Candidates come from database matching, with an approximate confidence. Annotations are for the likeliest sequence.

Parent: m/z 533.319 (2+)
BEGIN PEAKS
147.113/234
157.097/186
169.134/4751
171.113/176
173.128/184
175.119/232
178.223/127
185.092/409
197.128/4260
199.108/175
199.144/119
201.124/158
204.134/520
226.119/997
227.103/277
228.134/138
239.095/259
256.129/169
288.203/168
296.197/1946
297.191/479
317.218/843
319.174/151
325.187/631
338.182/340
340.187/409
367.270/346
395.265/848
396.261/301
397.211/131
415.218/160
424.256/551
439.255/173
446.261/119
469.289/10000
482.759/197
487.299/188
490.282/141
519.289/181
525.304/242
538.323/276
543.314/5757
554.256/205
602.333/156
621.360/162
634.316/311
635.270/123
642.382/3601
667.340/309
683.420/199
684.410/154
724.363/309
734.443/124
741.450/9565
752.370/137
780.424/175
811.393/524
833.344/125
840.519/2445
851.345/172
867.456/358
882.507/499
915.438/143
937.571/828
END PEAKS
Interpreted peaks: y1 +K 147.11, y2 +G 204.13, y3 +L 317.22, y4 +E 446.26, y5 +P 543.31, y6 +V 642.38, y7 +V 741.45, y8 +V 840.52, y9 +P 937.57, y9++ 469.29, b3 +GAP 226.12, b4 +V 325.19, b5 +V 424.26, y5-H2O 525.30, a4 297.19, a5 396.26, internal PV-CO 169.13, internal LG 171.11, internal PV 197.13, internal PE-CO 199.11, internal VV 199.14, internal PE 227.10, internal PVV 296.20, internal PEL 340.19, internal PVVV 395.27, internal PELG 397.21, internal VPEL 439.26, internal PVVVPE 621.36
Best match: GAPVVVPELGK
How sure: 0.99
Modifications: none | Theoretical neutral mass: 1064.6230 Da | Explained intensity: 86% | Protein match: Nuclear receptor corepressor 2 (Ncor2, Q9WU42) | Protein positions: 1495-1505 | Protein's organism: Mus musculus | Measured neutral mass: 1064.623 Da

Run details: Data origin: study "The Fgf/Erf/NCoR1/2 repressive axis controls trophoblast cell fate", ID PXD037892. The sample derives from Mus musculus. Recorded for this sample: strain: TSGFP trophoblast stem cell line; material: trophoblast stem cells; genotype: Tbl1x-3xFlag overexpression; treatment: PD0325901; dose: 3 µM; extract: anti-FLAG co-immunoprecipitation of nuclear extract, on-bead digest; method: Orbitrap Fusion Lumos. Cleavage enzyme: trypsin. Tandem mass spectra were obtained by HCD.